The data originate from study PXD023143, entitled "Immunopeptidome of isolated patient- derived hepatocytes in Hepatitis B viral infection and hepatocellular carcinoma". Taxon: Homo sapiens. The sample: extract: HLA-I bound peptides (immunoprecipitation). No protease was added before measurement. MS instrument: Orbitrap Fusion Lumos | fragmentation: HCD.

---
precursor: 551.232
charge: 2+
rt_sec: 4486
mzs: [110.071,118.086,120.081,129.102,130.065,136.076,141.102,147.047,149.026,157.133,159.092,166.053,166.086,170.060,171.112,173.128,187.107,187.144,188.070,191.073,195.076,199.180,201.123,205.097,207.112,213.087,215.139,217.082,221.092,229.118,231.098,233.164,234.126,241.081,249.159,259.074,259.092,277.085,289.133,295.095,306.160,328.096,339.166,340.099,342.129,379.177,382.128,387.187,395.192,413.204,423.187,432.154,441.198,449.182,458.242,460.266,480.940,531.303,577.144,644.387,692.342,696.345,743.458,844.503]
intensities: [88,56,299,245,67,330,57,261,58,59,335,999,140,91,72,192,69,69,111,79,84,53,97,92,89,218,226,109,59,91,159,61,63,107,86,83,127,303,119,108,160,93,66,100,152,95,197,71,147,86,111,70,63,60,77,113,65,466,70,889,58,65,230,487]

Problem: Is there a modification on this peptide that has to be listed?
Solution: Yes, as follows: oxidation on M9.

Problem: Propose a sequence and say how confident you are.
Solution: WFDTGLSEM[Oxidation] (0.99)

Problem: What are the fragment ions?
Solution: y1 at 166.05, W immonium at 159.09, y2-H2O at 277.09, F immonium at 120.08, y3 at 382.13, a2 at 306.16, y2-CH4SO at 231.10, y2 at 295.10, internal-DTGL at 387.19, b3 at 449.18

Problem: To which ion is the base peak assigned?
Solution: m/z 166.053, ion y1, the last residue (M), charge 1+.

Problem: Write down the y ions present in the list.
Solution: y1, y2 and y3.

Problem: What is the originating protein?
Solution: Alpha-crystallin B chain (CRYAB, P02511), residues 60 to 68.

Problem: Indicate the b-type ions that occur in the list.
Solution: b3.